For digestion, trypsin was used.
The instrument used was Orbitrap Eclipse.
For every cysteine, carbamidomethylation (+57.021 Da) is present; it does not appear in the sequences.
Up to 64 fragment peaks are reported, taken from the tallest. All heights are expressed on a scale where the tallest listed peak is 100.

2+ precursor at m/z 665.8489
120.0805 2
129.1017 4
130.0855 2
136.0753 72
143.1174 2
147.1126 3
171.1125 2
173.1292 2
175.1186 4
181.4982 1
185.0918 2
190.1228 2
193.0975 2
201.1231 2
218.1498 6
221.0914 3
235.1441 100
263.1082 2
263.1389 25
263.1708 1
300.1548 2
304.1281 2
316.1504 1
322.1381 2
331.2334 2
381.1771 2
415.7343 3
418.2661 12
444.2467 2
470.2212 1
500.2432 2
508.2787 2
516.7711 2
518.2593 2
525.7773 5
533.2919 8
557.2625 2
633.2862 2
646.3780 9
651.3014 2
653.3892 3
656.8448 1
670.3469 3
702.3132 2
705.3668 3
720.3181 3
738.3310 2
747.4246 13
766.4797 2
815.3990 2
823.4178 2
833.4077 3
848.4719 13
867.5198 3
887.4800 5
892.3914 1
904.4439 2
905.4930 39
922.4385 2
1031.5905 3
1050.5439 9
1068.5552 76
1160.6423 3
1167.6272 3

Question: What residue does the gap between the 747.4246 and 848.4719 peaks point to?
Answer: The interval measures 101.0473 and matches threonine (T), residue mass 101.0477.

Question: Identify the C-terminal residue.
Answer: Residue: lysine (K).

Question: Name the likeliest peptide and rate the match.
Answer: YVYGTTLDSIAK - 99%

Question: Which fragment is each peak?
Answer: 129.1017 (y1-H2O) | 130.0855 (y1-NH3) | 136.0753 (imm Y) | 147.1126 (y1) | 193.0975 (internal YG-CO) | 201.1231 (y2-NH3) | 218.1498 (y2) | 221.0914 (internal YG) | 235.1441 (a2) | 263.1389 (b2) | 304.1281 (internal YGT-H2O) | 316.1504 (internal LDS) | 322.1381 (internal YGT) | 331.2334 (y3) | 415.7343 (y8-H2O^2) | 418.2661 (y4) | 444.2467 (y9-H2O^2) | 525.7773 (y10-H2O^2) | 533.2919 (y5) | 646.3780 (y6) | 656.8448 (precursor-H2O^2) | 747.4246 (y7) | 848.4719 (y8) | 887.4800 (y9-H2O) | 905.4930 (y9) | 1050.5439 (y10-H2O) | 1068.5552 (y10) | 1167.6272 (y11)

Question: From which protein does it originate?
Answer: Carotenoid 9,10(9',10')-cleavage dioxygenase 1 (CCD1, Q8LP17, Pisum sativum), residues 415 to 426 (not unique: other genes encoding it, 2).

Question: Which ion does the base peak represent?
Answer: For m/z 235.1441, the assignment is a2: the first 2 residues (YV), charge 1+, minus CO.

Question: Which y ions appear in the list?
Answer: y1, y2, y3, y4, y5, y6, y7, y8, y9, y10 and y11.